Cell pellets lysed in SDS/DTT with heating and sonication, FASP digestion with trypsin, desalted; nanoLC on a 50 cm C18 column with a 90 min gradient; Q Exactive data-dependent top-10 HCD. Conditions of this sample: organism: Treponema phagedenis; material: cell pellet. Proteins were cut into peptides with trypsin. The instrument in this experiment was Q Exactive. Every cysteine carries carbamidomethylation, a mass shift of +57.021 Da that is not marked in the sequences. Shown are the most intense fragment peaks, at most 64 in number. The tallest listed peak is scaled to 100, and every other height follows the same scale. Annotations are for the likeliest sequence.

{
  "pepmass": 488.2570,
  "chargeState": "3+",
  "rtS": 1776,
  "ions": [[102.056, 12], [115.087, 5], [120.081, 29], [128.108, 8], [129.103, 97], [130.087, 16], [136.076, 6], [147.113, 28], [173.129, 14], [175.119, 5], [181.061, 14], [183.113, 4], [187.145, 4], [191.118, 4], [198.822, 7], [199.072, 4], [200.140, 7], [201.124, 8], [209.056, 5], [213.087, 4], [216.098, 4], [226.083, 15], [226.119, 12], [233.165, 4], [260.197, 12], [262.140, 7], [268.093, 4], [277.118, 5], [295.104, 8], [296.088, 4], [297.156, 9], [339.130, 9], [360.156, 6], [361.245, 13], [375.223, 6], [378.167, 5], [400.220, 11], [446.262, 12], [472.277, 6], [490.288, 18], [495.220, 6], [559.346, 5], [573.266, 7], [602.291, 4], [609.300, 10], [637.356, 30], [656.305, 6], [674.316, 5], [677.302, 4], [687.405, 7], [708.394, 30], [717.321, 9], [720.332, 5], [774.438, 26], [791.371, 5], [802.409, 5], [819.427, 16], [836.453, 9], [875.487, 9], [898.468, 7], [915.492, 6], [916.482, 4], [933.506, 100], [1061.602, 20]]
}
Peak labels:
147.11	y1 +K
260.20	y2 +I
361.25	y3 +T
490.29	y4 +E
637.36	y5 +F
708.39	y6 +A
836.45	y7 +Q
933.51	y8 +P
1061.60	y9 +K
602.29	b11^2+
129.10	y1-H2O
130.09	y1-NH3
472.28	y4-H2O
819.43	y7-NH3
915.49	y8-H2O
916.48	y8-NH3
226.08	b2-H2O
609.30	b6-H2O
102.06	a1
216.10	a2
200.14	AK internal
226.12	PQ internal
277.12	FE internal
297.16	PQA internal
360.16	FET-H2O internal
378.17	FET internal
573.27	PQAFE internal
674.32	PQAFET internal
120.08	Imm-F
Peptide call: ENSAKPQAFETIK
Est. probability: 0.99
Other candidates: none
Calculated monoisotopic mass: 1461.7464 Da | Backbone bonds with an ion: 9 of 12 | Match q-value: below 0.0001 | Protein match: Pyruvate-flavodoxin oxidoreductase (nifJ, A0A0B7GVR2) | Order not fixed by the main ion series: E1-A4
Looks chimeric with: VTSGAIAIDK (2+), giving b2 201.12, y2 262.14, y3 375.22, y4 446.26, y5 559.35, y7 687.41, y8 774.44, y9 875.49